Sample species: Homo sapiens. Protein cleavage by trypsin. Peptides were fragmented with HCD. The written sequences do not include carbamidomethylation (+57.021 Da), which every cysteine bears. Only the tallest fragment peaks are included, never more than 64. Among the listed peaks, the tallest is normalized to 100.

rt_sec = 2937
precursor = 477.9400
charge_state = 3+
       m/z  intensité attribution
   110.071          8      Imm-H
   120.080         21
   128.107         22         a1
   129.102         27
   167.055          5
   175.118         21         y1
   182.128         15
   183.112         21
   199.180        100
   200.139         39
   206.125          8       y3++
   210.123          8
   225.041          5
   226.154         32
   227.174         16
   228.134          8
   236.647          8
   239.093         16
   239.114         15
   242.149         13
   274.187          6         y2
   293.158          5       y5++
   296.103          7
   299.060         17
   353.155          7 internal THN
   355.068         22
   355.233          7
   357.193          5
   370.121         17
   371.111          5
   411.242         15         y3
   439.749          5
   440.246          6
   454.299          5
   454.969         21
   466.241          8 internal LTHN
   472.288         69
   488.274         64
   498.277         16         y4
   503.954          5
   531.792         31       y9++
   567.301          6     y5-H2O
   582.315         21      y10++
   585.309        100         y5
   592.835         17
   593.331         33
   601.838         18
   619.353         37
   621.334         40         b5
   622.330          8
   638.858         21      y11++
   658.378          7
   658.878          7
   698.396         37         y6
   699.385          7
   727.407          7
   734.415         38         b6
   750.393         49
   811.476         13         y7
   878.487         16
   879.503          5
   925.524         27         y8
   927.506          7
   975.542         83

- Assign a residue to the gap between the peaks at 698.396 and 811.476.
  The two peaks differ by 113.080; this matches leucine or isoleucine (L/I), residue mass 113.084.

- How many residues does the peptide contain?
  A total of 12 residues.

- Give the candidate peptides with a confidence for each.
  [Acetyl]-LLTHNLLSSHVR
Probability correct: 0.99